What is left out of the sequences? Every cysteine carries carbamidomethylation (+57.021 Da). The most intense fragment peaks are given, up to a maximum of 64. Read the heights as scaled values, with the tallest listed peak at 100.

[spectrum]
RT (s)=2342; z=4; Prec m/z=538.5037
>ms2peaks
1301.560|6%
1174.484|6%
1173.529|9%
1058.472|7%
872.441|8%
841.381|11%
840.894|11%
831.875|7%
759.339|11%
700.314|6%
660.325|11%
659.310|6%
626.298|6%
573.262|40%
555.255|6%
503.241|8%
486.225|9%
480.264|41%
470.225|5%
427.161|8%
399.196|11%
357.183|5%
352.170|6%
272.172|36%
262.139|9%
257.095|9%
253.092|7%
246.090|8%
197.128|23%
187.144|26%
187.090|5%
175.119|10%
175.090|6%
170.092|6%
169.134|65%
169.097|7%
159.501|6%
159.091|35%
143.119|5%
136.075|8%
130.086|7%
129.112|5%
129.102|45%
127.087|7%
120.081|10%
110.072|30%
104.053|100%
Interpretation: (ac)-TMPVNGAHKDADLWSSHDK - 99%
Theoretical neutral mass: 2149.9851 Da
Error: +0.3 ppm
Share of listed intensity explained: 63%
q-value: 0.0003
Stretches of unproven order: T1-M2, P3-V4, N5-K9, A11-D12, D18-K19
Interpreted peaks: 104.053 [M immonium]; 110.072 [H immonium]; 129.102 [y1-H2O]; 130.086 [y1-NH3]; 159.091 [W immonium]; 169.134 [PV-CO internal]; 197.128 [PV internal]; 253.092 [HD internal]; 257.095 [b2-H2O]; 262.139 [y2]; 399.196 [y3]; 486.225 [y4]; 555.255 [y5-H2O]; 573.262 [y5]; 626.298 [y17+++]; 759.339 [y6]; 831.875 [y15-H2O++]; 840.894 [y15++]; 872.441 [y7]; 1058.472 [y9]; 1173.529 [y10]

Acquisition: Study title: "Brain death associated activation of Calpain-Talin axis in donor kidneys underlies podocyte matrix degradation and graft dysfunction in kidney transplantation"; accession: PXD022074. Organism of origin: Homo sapiens. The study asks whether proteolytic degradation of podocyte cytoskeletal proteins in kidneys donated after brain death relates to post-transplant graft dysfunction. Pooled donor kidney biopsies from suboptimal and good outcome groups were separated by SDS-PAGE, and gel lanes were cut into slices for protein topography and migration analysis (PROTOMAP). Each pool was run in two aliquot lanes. Recorded for this sample: run type: fraction series; material: kidney cortex biopsy, pooled; fraction: gel slice 13. The protease here was trypsin. The data come from Q Exactive HF.